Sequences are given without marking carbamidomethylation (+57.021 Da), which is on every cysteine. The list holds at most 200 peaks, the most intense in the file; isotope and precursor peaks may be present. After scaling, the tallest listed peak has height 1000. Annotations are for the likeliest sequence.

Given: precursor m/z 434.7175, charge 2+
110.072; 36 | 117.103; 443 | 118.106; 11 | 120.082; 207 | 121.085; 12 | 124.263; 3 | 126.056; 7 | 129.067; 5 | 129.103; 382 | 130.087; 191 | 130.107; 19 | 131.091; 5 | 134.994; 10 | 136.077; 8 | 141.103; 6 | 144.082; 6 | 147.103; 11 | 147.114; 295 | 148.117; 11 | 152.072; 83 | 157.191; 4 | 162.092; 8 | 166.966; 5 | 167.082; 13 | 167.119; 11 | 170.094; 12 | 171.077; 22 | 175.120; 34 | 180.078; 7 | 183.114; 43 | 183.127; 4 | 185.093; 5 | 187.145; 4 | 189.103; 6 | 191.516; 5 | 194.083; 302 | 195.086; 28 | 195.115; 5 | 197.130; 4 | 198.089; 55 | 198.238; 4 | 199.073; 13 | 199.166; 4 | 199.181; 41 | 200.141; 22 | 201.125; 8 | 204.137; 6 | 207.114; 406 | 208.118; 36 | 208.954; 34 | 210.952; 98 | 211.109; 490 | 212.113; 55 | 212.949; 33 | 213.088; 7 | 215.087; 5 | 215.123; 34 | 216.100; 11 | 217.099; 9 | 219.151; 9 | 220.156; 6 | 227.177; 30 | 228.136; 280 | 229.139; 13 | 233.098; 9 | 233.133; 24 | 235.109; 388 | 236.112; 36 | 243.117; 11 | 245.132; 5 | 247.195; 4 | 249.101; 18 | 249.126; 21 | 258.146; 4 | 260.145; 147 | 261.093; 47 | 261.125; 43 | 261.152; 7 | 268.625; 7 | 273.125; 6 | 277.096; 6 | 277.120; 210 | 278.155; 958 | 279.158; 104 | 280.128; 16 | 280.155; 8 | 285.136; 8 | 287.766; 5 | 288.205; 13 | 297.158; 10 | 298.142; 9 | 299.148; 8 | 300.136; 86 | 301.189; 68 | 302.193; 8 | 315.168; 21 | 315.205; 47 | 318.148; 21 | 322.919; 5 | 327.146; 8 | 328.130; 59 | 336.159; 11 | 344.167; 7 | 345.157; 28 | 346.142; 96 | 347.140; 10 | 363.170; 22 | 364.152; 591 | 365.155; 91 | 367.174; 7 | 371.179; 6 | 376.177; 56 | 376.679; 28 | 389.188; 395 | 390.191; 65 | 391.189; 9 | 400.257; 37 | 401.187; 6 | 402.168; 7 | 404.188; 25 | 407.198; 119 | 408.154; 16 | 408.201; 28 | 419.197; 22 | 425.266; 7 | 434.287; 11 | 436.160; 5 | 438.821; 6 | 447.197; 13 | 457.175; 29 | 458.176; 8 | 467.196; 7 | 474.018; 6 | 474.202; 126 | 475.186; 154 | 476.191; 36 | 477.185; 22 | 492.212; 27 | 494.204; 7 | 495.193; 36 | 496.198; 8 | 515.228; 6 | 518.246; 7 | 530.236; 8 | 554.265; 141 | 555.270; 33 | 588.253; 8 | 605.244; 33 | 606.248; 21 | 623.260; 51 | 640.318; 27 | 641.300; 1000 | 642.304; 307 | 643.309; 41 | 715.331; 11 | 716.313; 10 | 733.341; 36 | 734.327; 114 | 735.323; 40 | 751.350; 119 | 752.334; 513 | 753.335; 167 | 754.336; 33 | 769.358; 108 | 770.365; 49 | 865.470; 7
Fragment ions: 120.082 (imm(F)); 121.085 (imm(F) isotope); 129.103 (y1-H2O); 130.087 (y1-NH3); 130.107 (y1-H2O isotope); 131.091 (y1-NH3 isotope); 147.114 (y1); 148.117 (y1 isotope); 198.089 (int(QS-H2O)); 200.141 (a2); 207.114 (int(SF-CO)); 208.118 (int(SF-CO) isotope); 211.109 (b2-NH3); 212.113 (b2-NH3 isotope); 216.100 (int(QS)); 217.099 (int(SF-H2O)); 228.136 (b2); 229.139 (b2 isotope); 233.098 (int(Q(deam)M-CO)); 235.109 (int(SF)); 236.112 (int(SF) isotope); 249.126 (int(FQ(deam)-CO)); 260.145 (y2-H2O); 261.093 (int(Q(deam)M)); 261.125 (y2-NH3); 277.120 (int(FQ(deam))); 278.155 (y2); 279.158 (y2 isotope); 297.158 (b3-H2O); 298.142 (b3-NH3); 315.168 (b3); 345.157 (int(QSF-H2O)); 346.142 (int(SFQ(deam)-H2O)); 363.170 (int(QSF)); 364.152 (int(SFQ(deam))); 365.155 (int(SFQ(deam)) isotope); 376.177 (y6-H2O^2+); 376.679 (y6-H2O^2+ isotope); 389.188 (y3-H2O); 390.191 (y3-H2O isotope); 407.198 (y3); 408.201 (y3 isotope); 492.212 (int(QSFQ(deam))); 495.193 (int(SFQ(deam)M)); 496.198 (int(SFQ(deam)M) isotope); 554.265 (y4); 555.270 (y4 isotope); 641.300 (y5); 642.304 (y5 isotope); 643.309 (y5 2nd isotope); 751.350 (y6-H2O); 752.334 (y6-NH3); 753.335 (y6-NH3 isotope); 754.336 (y6-NH3 2nd isotope); 769.358 (y6); 770.365 (y6 isotope)
First choice: VQSFQ(deam)MK [very high, 99%]
Modifications: deamidation on Q5; Theoretical neutral mass: 867.4160 Da; Cleavages seen: 6 of 6; Protein match: Vacuolar protein sorting-associated protein 35 (VPS35, Q96QK1); Residues: 25-31; Species: Homo sapiens; Precursor neutral mass: 867.420 Da

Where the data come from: Species of origin: Homo sapiens. Protease for the digest: trypsin. Fragmentation | HCD.